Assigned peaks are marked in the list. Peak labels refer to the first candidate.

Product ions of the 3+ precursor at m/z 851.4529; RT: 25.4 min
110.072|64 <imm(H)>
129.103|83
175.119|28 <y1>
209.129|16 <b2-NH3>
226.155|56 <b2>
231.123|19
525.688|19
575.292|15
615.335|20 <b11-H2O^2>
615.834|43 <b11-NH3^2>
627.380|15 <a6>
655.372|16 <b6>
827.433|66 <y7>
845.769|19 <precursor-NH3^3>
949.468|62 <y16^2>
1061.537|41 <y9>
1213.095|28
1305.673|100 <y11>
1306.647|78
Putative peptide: KPTSQIPETKHPFSFPLENQAR, 90%
PTMs: none
Formula: C115H178N32O34
Precursor mass error: +7.3 ppm
Intensity explained: 69%
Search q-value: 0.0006
Neutral mass: 2551.337 Da

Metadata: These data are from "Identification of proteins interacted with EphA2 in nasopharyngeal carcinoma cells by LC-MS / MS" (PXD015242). Taxon: Homo sapiens. Recorded for this sample: strain: 5-8F nasopharyngeal carcinoma cell line; material: cell lysate; health: nasopharyngeal carcinoma; extract: anti-EphA2 co-immunoprecipitate, SDS-PAGE in-gel tryptic digest. For digestion, trypsin was used. Spectra were acquired by HCD fragmentation; the instrument was Q Exactive.